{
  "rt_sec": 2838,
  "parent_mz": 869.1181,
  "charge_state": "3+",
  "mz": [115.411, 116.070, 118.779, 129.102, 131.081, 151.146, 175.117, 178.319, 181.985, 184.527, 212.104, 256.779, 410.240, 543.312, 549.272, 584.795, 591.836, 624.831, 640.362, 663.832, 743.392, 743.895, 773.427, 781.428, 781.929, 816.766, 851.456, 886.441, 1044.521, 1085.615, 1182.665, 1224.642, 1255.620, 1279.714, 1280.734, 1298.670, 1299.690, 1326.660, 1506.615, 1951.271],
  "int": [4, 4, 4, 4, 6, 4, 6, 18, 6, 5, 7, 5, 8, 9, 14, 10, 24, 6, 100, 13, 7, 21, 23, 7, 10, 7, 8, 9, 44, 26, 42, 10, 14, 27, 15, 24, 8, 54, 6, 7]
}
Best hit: SAPFVRPSSDPNAPPPSKPPTMSLK, 90%
Molecular formula: C116H185N31O35S | Error: -1.7 ppm | Matched intensity: 66% | Bonds covered: 6 of 24 | Neutral mass: 2604.332 Da | Cleavage: one end was not made by the enzyme | Order not fixed by the main ion series: S1-D10, P11-N12, P16-K18, P19-K25
Fragment ions: 773.427 [y7] | 1085.615 [y10] | 543.312 [y10++] | 1182.665 [y11] | 591.836 [y11++] | 1279.714 [y12] | 640.362 [y12++] | 781.428 [y15++] | 1044.521 [b10] | 1255.620 [b12] | 1326.660 [b13] | 663.832 [b13++] | 131.081 [a2] | 212.104 [PN internal] | 410.240 [PPSK internal] | 781.929 [y15++ 13C]

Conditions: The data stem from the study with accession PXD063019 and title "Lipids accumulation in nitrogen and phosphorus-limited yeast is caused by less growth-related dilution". Organisms in this study: Yarrowia lipolytica and Rhodotorula toruloides. Conditions of this sample: strain: IFO0880; material: cells; method: label-free data-dependent acquisition, Orbitrap Fusion Lumos. Proteolytic enzyme: trypsin. Ion dissociation was performed by HCD.